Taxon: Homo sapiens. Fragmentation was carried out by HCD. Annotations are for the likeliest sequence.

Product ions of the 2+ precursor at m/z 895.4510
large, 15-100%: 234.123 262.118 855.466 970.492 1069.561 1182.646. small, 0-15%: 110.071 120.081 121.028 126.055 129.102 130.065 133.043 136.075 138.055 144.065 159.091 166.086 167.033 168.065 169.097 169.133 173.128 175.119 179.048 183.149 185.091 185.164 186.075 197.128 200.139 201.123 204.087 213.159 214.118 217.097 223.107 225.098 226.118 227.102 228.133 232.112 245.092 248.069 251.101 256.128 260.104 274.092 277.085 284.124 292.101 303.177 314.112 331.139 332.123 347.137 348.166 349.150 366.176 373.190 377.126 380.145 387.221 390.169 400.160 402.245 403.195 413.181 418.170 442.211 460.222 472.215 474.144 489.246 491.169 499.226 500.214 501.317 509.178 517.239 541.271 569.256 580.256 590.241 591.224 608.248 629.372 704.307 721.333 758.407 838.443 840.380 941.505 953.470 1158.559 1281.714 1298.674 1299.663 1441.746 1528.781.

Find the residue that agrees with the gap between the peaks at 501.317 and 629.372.
Taking the difference yields 128.055, in agreement with glutamine (Q), residue mass 128.059.

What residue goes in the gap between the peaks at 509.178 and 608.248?
Between the peaks lies a gap of 99.070, matching valine (V), for which the residue mass is 99.068.

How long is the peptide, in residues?
15 residues in total.

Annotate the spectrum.
175.119 y1+ +R | 303.177 y2+ +Q | 402.245 y3+ +V | 501.317 y4+ +V | 629.372 y5+ +Q | 758.407 y6+ +E | 855.466 y7+ +P | 970.492 y8+ +D | 1069.561 y9+ +V | 1182.646 y10+ +L | 1281.714 y11+ +V | 1441.746 y12+ +C[Carbamidomethyl] | 1528.781 y13+ +S | 262.118 b2+ +NF | 349.150 b3+ +S | 509.178 b4+ +C[Carbamidomethyl] | 608.248 b5+ +V | 721.333 b6+ +L | 953.470 y8-NH3+ | 245.092 b2-NH3+ | 331.139 b3-H2O+ | 332.123 b3-NH3+ | 491.169 b4-H2O+ | 590.241 b5-H2O+ | 591.224 b5-NH3+ | 704.307 b6-NH3+ | 234.123 a2+ | 580.256 a5+ | 185.164 int VL-CO | 200.139 int QV-CO | 213.159 int VL | 227.102 int PE | 228.133 int QV | 232.112 int C[Carbamidomethyl]V-CO | 248.069 int SC[Carbamidomethyl] | 260.104 int C[Carbamidomethyl]V | 347.137 int SC[Carbamidomethyl]V | 373.190 int C[Carbamidomethyl]VL | 460.222 int SC[Carbamidomethyl]VL | 120.081 imm F | 133.043 imm C(cam)

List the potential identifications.
#1 NFSC[Carbamidomethyl]VLVDPEQVVQR, 99%

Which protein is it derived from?
Interleukin-18-binding protein (IL18BP, O95998), residues 147 to 161.

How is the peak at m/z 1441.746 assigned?
The ion y12+ accounts for m/z 1441.746: the last 12 residues (CVLVDPEQVVQR), charge 1+.

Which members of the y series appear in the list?
y1, y2, y3, y4, y5, y6, y7, y8, y9, y10, y11, y12 and y13.

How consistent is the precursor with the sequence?
We calculate m/z 895.4487, so the error is +2.6 ppm.